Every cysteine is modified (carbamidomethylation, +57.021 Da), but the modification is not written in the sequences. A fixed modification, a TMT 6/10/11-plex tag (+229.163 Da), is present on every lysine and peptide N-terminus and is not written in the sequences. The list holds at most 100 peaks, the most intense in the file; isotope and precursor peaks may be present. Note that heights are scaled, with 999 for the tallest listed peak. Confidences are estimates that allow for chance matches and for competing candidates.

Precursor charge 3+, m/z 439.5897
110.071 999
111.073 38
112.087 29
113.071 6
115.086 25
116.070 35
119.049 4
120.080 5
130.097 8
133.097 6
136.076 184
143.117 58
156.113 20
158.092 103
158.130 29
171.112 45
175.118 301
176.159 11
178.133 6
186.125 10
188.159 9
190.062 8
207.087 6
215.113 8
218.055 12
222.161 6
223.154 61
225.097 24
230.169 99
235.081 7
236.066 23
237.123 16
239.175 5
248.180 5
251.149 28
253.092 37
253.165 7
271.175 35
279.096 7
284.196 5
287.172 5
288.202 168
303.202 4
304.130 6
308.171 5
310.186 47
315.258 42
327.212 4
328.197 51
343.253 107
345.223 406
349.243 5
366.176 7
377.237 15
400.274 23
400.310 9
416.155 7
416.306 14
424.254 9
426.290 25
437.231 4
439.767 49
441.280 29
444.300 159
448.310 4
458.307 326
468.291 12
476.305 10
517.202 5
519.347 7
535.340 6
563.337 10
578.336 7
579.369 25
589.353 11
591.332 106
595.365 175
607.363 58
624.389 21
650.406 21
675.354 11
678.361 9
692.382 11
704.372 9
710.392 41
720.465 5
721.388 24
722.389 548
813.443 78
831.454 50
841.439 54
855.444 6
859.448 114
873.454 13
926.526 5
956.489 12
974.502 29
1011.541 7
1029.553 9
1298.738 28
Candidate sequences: {"LTYDHIGLR": "99%"}
Formula: C57[13C]4H98N15[15N]O16
Calculated monoisotopic mass: 1315.7451 Da
Precursor mass error: +1.6 ppm
Explained intensity: 85%
Cleavages seen: 8 of 8
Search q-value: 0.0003
Species: Nematostella vectensis
Neutral mass: 1315.747 Da
Identified fragments:
175.118	y1
288.202	y2
345.223	y3
458.307	y4
595.365	y5
710.392	y6
873.454	y7
437.231	y7++
974.502	y8
343.253	b1
444.300	b2
607.363	b3
722.389	b4
859.448	b5
1029.553	b7
158.092	y1-NH3
271.175	y2-NH3
327.212	y3-H2O
328.197	y3-NH3
441.280	y4-NH3
578.336	y5-NH3
692.382	y6-H2O
855.444	y7-H2O
956.489	y8-H2O
426.290	b2-H2O
589.353	b3-H2O
704.372	b4-H2O
841.439	b5-H2O
1011.541	b7-H2O
315.258	a1
416.306	a2
579.369	a3
831.454	a5
143.117	internal IG-CO
171.112	internal IG
223.154	internal HI-CO
225.097	internal DH-CO
251.149	internal HI
253.092	internal DH
279.096	internal YD
284.196	internal IGL
308.171	internal HIG
366.176	internal DHI
416.155	internal YDH
517.202	internal TYDH
110.071	imm. H
112.087	imm. R-NH3
136.076	imm. Y
230.169	intact tag
111.073	imm. H 13C

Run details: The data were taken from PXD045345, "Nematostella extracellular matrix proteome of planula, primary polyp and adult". Sampled organism(s): Nematostella vectensis. The digestion used trypsin. Spectrometer: Q Exactive.